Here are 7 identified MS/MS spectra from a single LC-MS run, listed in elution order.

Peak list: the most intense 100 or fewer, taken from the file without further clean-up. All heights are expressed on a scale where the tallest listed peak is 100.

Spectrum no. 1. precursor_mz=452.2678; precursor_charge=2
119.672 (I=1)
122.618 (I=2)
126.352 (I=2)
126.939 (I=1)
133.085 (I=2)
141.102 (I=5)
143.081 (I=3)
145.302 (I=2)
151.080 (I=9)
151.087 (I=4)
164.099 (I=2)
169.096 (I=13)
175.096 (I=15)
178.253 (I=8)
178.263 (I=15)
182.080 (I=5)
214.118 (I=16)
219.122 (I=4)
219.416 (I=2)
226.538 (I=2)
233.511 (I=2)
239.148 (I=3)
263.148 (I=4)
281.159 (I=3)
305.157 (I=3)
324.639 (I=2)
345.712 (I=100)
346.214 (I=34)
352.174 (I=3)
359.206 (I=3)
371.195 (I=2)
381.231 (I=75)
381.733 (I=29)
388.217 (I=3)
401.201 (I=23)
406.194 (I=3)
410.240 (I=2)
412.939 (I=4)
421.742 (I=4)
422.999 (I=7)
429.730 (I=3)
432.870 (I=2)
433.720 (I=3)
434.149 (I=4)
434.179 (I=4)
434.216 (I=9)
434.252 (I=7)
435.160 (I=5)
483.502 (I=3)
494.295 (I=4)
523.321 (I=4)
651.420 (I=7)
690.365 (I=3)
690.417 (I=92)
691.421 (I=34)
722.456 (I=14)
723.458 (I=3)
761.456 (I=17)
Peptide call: AAAPVIKAY 99%
Formula: C43H70N10O11
Bonds covered: 6 of 8
Assignments: y6^2 (345.712); y6 (690.417); y7^2 (381.231); y6 13C (691.421); y6^2 13C (346.214); y7^2 13C (381.733); y7 (761.456); b3 (214.118); b8 (722.456); int(AP) (169.096); b7 (651.420); y1 (182.080); int(AP-CO) (141.102); y4 (494.295); b6 (523.321); b2 (143.081); b8 13C (723.458); b5 (410.240)

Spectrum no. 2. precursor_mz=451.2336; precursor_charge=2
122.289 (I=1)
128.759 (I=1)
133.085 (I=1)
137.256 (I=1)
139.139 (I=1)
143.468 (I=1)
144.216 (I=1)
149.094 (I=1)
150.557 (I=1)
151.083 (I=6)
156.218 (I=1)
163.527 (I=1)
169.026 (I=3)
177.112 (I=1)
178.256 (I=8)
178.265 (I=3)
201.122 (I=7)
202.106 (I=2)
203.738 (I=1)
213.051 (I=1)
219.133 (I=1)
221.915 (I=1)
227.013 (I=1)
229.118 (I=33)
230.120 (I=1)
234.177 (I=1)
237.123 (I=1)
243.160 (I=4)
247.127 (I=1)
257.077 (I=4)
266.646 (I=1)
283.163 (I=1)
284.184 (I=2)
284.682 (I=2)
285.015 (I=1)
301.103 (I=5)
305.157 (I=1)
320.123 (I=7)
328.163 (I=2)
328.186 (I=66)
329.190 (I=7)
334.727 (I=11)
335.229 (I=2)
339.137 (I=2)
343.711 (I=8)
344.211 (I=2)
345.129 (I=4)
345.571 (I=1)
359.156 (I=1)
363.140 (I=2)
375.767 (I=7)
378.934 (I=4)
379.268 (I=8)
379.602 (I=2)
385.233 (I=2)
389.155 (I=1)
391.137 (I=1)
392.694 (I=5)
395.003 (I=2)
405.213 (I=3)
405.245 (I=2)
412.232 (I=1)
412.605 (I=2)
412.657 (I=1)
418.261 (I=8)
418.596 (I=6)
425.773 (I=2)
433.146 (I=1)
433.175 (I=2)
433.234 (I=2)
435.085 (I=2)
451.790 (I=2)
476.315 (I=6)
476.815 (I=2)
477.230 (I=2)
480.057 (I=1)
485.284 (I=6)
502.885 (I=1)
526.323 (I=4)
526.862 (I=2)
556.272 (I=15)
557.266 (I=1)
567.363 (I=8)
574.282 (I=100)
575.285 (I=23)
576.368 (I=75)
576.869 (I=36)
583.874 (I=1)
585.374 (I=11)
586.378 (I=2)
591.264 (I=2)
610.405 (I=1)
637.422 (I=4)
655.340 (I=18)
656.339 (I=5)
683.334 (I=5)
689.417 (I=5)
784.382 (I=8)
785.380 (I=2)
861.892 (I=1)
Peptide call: VEVPSGNTV 98%
Formula: C38H64N10O15
Bonds covered: 5 of 8
Assignments: y6 (574.282); b3 (328.186); b2 (229.118); y6 13C (575.285); y7-H2O (655.340); y6-H2O (556.272); b8 (784.382); b3 13C (329.190); a2 (201.122); b7 (683.334); y7-H2O 13C (656.339); b8 13C (785.380); y5 (477.230); b2 13C (230.120); y2 (219.133)

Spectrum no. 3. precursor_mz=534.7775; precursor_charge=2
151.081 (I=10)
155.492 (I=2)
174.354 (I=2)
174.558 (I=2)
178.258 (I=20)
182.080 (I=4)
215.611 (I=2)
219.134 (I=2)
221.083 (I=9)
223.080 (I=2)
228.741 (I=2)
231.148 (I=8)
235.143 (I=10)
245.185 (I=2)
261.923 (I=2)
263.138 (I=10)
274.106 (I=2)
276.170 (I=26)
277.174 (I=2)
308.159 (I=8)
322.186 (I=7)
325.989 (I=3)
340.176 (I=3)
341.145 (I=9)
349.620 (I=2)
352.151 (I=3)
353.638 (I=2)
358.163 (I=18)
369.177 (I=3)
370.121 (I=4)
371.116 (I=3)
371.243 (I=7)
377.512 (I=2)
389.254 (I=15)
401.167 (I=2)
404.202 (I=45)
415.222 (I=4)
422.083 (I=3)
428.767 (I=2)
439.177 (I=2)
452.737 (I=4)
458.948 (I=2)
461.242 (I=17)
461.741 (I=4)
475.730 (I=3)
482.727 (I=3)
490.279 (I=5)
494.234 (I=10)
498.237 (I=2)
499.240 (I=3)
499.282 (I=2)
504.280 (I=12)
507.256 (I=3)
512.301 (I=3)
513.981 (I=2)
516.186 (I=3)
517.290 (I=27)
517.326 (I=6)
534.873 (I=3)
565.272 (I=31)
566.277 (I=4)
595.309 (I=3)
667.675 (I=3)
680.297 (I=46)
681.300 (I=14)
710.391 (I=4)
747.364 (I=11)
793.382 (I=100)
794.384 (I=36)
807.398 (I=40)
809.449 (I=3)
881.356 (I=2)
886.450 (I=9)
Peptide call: FKIDAGDRF 99%
Formula: C49H73N13O14
Bonds covered: 6 of 8
Assignments: y7 (793.382); y6 (680.297); y7 13C (794.384); y5 (565.272); b2 (276.170); y8^2 (461.242); b3 (389.254); y6 13C (681.300); b4 (504.280); b7 (747.364); y4 (494.234); b6-NH3^2 (308.159); y2 (322.186); b3-H2O (371.243); y8^2 13C (461.741); y5 13C (566.277); b2 13C (277.174)

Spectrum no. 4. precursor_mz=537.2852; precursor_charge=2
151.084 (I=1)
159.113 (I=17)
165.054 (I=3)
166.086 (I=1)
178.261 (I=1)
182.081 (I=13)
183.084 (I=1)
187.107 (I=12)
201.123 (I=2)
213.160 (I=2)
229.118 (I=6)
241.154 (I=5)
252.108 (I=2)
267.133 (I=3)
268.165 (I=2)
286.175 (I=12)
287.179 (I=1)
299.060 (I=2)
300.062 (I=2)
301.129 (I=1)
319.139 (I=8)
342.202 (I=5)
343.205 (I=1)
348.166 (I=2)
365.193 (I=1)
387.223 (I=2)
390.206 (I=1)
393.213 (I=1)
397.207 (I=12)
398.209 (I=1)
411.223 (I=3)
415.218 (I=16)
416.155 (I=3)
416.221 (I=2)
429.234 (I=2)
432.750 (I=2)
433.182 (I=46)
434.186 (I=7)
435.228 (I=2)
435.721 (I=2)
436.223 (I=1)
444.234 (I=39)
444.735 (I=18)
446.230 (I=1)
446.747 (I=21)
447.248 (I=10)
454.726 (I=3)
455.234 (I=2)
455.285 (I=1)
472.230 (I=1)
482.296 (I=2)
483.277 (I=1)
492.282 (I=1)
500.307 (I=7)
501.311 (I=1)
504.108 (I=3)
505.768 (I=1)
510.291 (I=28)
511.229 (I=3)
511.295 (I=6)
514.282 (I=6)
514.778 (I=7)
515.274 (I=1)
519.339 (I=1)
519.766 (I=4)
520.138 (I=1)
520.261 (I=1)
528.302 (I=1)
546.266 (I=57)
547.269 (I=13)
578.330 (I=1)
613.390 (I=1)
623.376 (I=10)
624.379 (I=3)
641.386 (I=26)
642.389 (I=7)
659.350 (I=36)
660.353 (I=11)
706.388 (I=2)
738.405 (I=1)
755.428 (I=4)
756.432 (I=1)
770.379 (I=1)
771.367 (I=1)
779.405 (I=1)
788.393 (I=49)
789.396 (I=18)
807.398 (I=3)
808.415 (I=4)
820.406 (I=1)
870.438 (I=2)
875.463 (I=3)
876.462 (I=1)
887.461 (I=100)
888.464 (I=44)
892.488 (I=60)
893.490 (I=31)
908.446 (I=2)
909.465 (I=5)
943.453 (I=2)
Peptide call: SVVELINHY 99%
Formula: C49H76N12O15
Bonds covered: 7 of 8
Assignments: y7 (887.461); b8 (892.488); y4 (546.266); y6 (788.393); y3 (433.182); y7 13C (888.464); y7^2 (444.234); y5 (659.350); b8 13C (893.490); b5-H2O (510.291); b6 (641.386); b8^2 (446.747); y7^2 13C (444.735); y6 13C (789.396); a2 (159.113); b4 (415.218); y4 13C (547.269); y1 (182.081); b2 (187.107); b4-H2O (397.207); b3 (286.175); y5 13C (660.353); b8^2 13C (447.248); b6-H2O (623.376); y2 (319.139); b6 13C (642.389); y3 13C (434.186); a5 (500.307); int(VE) (229.118); b5-H2O 13C (511.295); int(VEL) (342.202); b7 (755.428); y3-NH3 (416.155); b8-NH3 (875.463); b6-H2O 13C (624.379); b4 13C (416.221); b3-H2O (268.165); y7-NH3 (870.438); y7-NH3^2 (435.721); y7-H2O^2 (435.228); a4 (387.223); int(NH) (252.108); int(VE-CO) (201.123); b4-H2O 13C (398.209); b7 13C (756.432); b8-NH3 13C (876.462); a6 (613.390); int(INH) (365.193); a5 13C (501.311); b3 13C (287.179); y6-NH3 (771.367); y1 13C (183.084); y6-H2O (770.379); int(VELI) (455.285); b7-NH3 (738.405); y2-H2O (301.129); y7-NH3^2 13C (436.223); b5 (528.302); int(VEL) 13C (343.205)

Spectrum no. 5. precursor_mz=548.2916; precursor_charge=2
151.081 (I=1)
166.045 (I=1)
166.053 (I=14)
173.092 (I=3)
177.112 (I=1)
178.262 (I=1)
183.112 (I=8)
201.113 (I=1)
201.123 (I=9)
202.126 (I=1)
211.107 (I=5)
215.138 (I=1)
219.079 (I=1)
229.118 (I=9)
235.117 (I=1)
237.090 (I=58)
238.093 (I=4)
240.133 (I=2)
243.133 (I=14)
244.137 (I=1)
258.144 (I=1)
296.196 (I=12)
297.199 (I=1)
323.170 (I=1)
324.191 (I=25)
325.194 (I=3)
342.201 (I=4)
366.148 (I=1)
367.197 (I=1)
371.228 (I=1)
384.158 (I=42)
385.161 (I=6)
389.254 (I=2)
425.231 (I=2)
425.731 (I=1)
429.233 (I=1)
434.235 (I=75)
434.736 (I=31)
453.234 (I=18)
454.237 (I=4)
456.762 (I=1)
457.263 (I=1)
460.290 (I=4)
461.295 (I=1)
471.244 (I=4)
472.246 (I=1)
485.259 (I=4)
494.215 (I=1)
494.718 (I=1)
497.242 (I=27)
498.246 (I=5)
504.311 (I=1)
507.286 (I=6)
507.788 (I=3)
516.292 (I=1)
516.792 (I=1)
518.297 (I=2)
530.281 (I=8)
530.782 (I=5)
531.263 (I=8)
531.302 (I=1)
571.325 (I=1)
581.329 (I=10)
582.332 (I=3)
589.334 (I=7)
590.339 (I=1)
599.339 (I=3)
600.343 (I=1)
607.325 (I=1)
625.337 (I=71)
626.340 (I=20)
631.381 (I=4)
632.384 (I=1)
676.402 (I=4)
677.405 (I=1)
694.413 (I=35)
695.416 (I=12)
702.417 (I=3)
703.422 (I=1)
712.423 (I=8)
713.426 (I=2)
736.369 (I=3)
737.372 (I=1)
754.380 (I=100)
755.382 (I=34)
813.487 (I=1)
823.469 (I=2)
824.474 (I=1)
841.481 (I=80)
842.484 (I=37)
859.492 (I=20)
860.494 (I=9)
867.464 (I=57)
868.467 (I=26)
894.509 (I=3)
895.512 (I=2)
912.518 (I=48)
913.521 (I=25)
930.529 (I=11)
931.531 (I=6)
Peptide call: EVIEKLFAM(+15.99) 99%
Formula: C50H82N10O15S
Bonds covered: 7 of 8
Assignments: y6 (754.380); b7-H2O (841.481); y7^2 (434.235); y5 (625.337); y2 (237.090); y7 (867.464); b8-H2O (912.518); y3 (384.158); b7-H2O 13C (842.484); b6-H2O (694.413); y6 13C (755.382); y7^2 13C (434.736); y4 (497.242); y7 13C (868.467); b8-H2O 13C (913.521); b3-H2O (324.191); y5 13C (626.340); b7 (859.492); b4-H2O (453.234); y1 (166.053); int(IE) (243.133); b6-H2O 13C (695.416); b8 (930.529); b5-H2O (581.329); b7 13C (860.494); b2 (229.118); a2 (201.123); b6 (712.423); b8 13C (931.531); y3 13C (385.161); y4 13C (498.246); b2-H2O (211.107); b3 (342.201); b4-H2O 13C (454.237); b4 (471.244); int(KLFA) (460.290); y2 13C (238.093); y2-CH4SO (173.092); y6-H2O (736.369); b3-H2O 13C (325.194); b5-H2O 13C (582.332); b5 (599.339); b6 13C (713.426); int(EKLF) (518.297); y7-H2O^2 (425.231); int(EK-H2O) (240.133); int(KLF) (389.254); int(EK) (258.144); b8-H2O^2 (456.762); int(IEK) (371.228); y6-H2O 13C (737.372); int(IE-CO) (215.138); int(IE) 13C (244.137); b5 13C (600.343); y3-H2O (366.148); y2-H2O (219.079); precursor-CH4SO^2 (516.292); int(KLFA) 13C (461.295); b8-H2O^2 13C (457.263); b4 13C (472.246); y7-H2O^2 13C (425.731); a2 13C (202.126); precursor-CH4SO^2 13C (516.792)

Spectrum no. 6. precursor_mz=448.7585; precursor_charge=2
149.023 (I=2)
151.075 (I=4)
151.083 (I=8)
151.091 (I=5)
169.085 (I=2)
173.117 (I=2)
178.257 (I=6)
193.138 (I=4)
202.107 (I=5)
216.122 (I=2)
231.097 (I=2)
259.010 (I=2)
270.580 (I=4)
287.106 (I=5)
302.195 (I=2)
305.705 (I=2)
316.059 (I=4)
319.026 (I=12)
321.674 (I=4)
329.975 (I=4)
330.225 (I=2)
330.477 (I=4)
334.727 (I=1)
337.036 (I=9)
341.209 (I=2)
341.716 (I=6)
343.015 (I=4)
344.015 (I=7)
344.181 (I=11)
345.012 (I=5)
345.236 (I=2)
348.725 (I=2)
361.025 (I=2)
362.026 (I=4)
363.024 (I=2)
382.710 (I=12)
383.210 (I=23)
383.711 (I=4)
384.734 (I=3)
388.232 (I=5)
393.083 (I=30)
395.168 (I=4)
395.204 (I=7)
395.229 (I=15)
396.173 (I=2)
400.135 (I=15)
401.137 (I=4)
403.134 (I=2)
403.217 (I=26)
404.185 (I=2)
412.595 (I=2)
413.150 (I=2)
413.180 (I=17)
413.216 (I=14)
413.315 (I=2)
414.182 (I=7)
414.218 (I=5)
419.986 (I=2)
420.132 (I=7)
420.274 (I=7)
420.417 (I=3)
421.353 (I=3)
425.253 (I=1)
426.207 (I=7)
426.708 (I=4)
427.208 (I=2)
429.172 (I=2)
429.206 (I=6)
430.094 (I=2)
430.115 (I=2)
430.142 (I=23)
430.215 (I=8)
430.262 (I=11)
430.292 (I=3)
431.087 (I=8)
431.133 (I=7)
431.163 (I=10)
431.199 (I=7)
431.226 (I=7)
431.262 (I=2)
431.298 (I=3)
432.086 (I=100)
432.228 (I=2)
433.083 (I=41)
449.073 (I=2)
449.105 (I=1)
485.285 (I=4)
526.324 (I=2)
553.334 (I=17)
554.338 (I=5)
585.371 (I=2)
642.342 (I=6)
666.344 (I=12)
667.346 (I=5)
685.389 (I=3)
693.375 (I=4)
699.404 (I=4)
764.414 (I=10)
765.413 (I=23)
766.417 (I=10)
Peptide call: TEIPPGAVI 90%
Formula: C41H69N9O13
Bonds covered: 4 of 8
Assignments: b8 (765.413); y6 (553.334); b7 (666.344); b3 (344.181); b8 13C (766.417); y6 13C (554.338); b7 13C (667.346); b2 (231.097)

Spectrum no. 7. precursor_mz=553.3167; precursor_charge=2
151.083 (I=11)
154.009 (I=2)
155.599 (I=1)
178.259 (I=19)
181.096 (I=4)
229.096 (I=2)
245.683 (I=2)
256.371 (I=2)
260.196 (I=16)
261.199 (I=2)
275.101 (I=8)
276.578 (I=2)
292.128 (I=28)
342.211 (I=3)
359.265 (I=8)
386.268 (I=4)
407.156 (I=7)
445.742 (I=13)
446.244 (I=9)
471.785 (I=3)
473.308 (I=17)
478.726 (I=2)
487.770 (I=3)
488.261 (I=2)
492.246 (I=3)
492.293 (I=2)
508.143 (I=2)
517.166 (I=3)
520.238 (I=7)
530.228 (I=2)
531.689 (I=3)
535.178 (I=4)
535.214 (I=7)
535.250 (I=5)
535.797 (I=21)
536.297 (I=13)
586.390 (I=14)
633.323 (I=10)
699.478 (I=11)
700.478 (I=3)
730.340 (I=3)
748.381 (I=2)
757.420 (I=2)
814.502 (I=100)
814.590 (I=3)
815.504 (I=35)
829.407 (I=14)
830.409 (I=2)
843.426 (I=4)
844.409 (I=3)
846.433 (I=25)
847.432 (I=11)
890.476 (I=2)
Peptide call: YQDLLNVKL 99%
Formula: C51H84N12O15
Bonds covered: 8 of 8
Assignments: y7 (814.502); y7 13C (815.504); b2 (292.128); b7 (846.433); y4 (473.308); y2 (260.196); b7-NH3 (829.407); y5 (586.390); b7 13C (847.432); y6 (699.478); b5 (633.323); b2-NH3 (275.101); y3 (359.265); b4 (520.238); b3 (407.156); a4 (492.246); b8^2 (487.770); y8^2 (471.785); y6 13C (700.478); int(NVK) (342.211); b6-NH3 (730.340); b7-NH3 13C (830.409); y2 13C (261.199)

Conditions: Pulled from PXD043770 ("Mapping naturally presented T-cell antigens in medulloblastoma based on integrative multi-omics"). Taxonomy: Homo sapiens. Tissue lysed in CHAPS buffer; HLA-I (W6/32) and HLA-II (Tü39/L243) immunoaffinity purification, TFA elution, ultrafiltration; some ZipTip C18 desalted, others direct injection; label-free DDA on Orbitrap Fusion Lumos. Recorded for this sample: material: brain tumor tissue; clinical group: medulloblastoma; extract: HLA class I immunoprecipitation (W6/32). Proteolytic digestion was not part of the sample preparation. Peptides were fragmented with CID and the spectra were recorded on Orbitrap Fusion Lumos.